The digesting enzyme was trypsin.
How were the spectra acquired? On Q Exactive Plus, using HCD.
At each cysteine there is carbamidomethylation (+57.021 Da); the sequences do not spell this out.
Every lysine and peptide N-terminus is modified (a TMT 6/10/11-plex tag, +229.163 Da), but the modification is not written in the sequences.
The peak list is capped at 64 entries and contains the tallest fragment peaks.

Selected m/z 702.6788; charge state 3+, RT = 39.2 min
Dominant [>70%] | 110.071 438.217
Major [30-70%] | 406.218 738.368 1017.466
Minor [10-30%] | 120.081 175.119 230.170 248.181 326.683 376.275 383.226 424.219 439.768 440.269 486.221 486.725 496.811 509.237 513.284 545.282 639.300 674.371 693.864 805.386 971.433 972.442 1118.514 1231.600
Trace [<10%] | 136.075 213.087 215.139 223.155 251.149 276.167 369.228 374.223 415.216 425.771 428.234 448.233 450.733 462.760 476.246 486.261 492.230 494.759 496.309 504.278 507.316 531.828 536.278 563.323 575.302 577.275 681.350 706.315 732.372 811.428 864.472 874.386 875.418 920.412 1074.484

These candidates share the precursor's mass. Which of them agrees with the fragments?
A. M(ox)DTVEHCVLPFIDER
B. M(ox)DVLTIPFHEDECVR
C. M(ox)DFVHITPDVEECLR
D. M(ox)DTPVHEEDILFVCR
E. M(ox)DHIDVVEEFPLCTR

Final answer: C, M(ox)DFVHITPDVEECLR. b and y ions matched: 2 for A, 2 for B, 16 for C, 2 for D and 3 for E.

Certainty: almost certain
Annotated peaks:
175.119: y1+
448.233: y3+
577.275: y4+
706.315: y5+
805.386: y6+
920.412: y7+
1017.466: y8+
509.237: y8++
1118.514: y9+
1231.600: y10+
492.230: b2+
639.300: b3+
738.368: b4+
438.217: b5++
494.759: b6++
545.282: b7++
428.234: b2-CH4SO+
575.302: b3-CH4SO+
674.371: b4-CH4SO+
811.428: b5-CH4SO+
536.278: b7-H2O++
213.087: internal PD
215.139: internal IT
223.155: internal HI-CO
251.149: internal HI
110.071: imm H
120.081: imm F
230.170: whole tag